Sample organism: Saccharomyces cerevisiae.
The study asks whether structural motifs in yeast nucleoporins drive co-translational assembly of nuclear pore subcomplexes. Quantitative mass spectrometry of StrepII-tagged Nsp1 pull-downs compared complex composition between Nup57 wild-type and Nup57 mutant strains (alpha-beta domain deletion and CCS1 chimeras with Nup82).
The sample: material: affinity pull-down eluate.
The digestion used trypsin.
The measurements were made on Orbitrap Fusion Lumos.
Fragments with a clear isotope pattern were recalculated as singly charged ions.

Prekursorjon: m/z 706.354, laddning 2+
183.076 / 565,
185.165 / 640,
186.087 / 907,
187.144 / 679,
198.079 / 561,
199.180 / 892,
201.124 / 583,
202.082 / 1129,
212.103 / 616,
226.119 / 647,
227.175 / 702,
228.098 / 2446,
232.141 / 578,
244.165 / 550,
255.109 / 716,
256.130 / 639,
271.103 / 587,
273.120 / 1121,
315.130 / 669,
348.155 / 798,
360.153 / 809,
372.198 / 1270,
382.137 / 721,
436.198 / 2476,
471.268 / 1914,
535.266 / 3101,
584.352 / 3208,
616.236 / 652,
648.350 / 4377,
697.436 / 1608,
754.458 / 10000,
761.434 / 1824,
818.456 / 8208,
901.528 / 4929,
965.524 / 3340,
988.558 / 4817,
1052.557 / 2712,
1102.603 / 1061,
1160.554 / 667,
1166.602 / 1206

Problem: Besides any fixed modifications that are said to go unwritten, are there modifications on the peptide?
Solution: Yes. Reportable: oxidation on M12.

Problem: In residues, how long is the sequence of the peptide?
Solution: Peptide length = 13 residues.

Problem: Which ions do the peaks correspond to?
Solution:
754.458: y7-64
818.456: y7
901.528: y8-64
988.558: y9-64
648.350: y5
965.524: y8
584.352: y5-64
535.266: y4
1052.557: y9
436.198: y3
228.098: b3-18
471.268: y4-64
761.434: y6
697.436: y6-64
372.198: y3-64
1166.602: y10
202.082: internal-NS
273.120: internal-SAN
1102.603: y10-64
186.087: internal-AN
199.180: internal-LL-28
360.153: b4
255.109: internal-SAN-18
227.175: internal-LL

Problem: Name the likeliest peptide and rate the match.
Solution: SSANSFGLLVNM(+15.99)R (confidence 99%)

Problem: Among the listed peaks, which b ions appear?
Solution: b4.

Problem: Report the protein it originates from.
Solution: Acetyl-CoA carboxylase, mitochondrial (HFA1, P32874), residues 1226 to 1238.